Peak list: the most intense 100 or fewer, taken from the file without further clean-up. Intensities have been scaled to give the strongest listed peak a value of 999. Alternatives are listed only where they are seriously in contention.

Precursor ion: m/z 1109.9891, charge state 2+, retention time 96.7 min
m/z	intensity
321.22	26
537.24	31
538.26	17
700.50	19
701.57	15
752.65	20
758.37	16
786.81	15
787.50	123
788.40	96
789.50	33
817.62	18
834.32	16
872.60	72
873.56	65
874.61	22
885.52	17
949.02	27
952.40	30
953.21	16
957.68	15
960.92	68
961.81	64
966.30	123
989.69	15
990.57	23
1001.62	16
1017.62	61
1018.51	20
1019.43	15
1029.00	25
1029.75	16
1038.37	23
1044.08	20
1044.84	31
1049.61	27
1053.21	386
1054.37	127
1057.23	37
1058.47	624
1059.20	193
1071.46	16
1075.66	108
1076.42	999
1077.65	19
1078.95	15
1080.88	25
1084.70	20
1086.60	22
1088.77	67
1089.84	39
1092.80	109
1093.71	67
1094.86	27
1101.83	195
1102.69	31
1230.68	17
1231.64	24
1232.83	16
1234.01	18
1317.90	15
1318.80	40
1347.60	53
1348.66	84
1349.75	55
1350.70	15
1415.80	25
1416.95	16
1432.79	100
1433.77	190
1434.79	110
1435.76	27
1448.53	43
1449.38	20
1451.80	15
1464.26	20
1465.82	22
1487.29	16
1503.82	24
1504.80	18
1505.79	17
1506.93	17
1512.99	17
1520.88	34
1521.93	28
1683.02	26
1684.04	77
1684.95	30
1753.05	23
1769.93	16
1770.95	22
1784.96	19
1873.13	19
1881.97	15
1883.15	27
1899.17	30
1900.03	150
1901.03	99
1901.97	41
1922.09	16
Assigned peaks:
y(2) 321.22
y(4) 537.24
y(6) 787.50
y(11) 1347.60
y(12) 1503.82
y(12)^2+ 752.65
b(7) 872.60
b(12) 1432.79
b(14) 1683.02
b(15) 1769.93
y(9)-17 1086.60
b(12)-17 1415.80
b(15)-17 1753.05
a(9) 1088.77
b(12)-17 M+1 1416.95
y(12) M+1 1504.80
Best match: DAIWTERPFNSDSYSEC(pam)K - 35%; none of these - 65%

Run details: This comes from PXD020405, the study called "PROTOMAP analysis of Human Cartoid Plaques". This one is from Homo sapiens. Proteins were subjected to digestion with trypsin. Fragmentation was carried out by CID. Fragment masses are of low resolution, good to about 0.5 m/z.